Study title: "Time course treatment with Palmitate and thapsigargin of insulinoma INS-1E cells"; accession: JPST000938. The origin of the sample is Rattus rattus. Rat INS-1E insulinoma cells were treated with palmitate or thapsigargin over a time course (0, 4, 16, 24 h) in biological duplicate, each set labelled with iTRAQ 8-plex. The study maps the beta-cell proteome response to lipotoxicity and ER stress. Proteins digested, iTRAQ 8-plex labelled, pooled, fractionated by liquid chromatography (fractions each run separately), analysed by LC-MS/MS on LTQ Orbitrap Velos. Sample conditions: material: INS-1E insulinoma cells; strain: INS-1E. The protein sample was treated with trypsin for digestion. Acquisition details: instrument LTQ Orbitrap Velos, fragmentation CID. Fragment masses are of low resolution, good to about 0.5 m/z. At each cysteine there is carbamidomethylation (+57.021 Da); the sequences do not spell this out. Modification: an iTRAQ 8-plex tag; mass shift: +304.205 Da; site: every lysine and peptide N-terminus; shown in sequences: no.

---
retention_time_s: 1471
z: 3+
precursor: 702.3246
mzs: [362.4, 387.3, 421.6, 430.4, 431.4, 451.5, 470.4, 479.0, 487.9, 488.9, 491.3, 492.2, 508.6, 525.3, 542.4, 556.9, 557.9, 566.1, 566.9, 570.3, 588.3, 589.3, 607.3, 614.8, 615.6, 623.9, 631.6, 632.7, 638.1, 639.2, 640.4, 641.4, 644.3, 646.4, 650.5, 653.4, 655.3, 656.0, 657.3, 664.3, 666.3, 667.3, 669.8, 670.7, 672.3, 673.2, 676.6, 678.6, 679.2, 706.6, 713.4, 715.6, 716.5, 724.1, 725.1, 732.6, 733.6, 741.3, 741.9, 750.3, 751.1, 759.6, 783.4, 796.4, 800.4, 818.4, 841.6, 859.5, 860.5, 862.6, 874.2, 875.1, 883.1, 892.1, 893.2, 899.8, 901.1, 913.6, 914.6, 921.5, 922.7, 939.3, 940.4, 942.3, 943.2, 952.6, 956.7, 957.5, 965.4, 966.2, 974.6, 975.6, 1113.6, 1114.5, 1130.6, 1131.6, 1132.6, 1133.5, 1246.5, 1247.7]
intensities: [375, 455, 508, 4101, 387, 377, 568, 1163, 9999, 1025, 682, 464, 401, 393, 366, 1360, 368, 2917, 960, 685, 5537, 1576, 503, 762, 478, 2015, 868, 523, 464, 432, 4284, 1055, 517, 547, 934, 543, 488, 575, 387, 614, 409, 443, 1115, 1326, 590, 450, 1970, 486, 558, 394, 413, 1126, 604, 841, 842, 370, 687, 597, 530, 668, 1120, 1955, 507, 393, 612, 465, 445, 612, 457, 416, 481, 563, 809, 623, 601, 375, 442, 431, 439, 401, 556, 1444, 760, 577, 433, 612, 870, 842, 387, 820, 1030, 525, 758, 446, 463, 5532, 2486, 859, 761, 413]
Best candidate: GYDRGYDDRDYYSR
Reliability: 0.99
Close rivals: none
PTMs: only the fixed ones | Chemical formula: C84[13C]7H129N26[15N]O31 | Explained intensity: 48% | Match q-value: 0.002 | Source protein: Transformer-2 protein homolog beta (Tra2b, P62997) | Protein positions: 225-238 | Observed mass: 2103.952 Da | Order not fixed by the main ion series: G5-D7, R9-D10, Y11-S13
Assigned peaks: 362.4 (b1), 430.4 (y6²⁺), 487.9 (y7²⁺), 525.3 (b2), 566.1 (b7²⁺), 588.3 (y4), 589.3 (y4 M+1), 623.9 (b8²⁺), 640.4 (b3), 641.4 (b3 M+1), 759.6 (b10²⁺), 796.4 (b4), 859.5 (y6), 966.2 (b13²⁺), 974.6 (y7), 975.6 (y7 M+1), 1131.6 (b7), 1132.6 (b7 M+1), 1246.5 (b8), 1247.7 (b8 M+1)